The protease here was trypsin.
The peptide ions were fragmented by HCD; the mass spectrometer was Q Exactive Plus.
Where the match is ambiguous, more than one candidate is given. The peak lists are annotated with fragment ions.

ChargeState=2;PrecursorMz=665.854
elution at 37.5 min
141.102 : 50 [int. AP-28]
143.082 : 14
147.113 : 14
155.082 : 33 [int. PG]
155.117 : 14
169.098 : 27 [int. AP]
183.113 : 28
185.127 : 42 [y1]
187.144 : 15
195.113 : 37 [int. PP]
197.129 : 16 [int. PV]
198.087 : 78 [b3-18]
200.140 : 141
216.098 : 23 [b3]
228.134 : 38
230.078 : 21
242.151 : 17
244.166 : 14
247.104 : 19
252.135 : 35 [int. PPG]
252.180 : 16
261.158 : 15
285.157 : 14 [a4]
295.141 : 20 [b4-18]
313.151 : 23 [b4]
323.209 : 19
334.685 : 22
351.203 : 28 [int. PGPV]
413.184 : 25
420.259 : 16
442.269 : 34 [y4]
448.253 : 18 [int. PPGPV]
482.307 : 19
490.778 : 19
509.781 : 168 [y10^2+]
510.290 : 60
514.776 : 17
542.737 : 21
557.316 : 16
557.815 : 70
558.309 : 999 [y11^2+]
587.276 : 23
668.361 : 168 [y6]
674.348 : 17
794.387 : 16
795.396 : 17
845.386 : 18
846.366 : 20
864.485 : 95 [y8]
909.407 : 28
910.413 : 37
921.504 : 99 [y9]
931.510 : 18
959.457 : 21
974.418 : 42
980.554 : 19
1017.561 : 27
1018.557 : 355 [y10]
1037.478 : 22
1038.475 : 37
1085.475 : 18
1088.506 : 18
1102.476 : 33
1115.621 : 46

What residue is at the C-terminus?
It is arginine (R).

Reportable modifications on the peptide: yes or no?
Yes. Modification(s): a heavy SILAC label on R14.

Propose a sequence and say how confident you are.
GSAPPGPVPEGSIR[Label:13C(6)15N(4)], 99%

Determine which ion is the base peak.
That's y11^2+ at m/z 558.309, in other words the last 11 residues (PPGPVPEGSIR), charge 2+.

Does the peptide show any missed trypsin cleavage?
Missed sites: 0.

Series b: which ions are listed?
b3 and b4.

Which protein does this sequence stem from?
Glutathione S-transferase omega-1 (GSTO1, P78417), residues 12 to 25.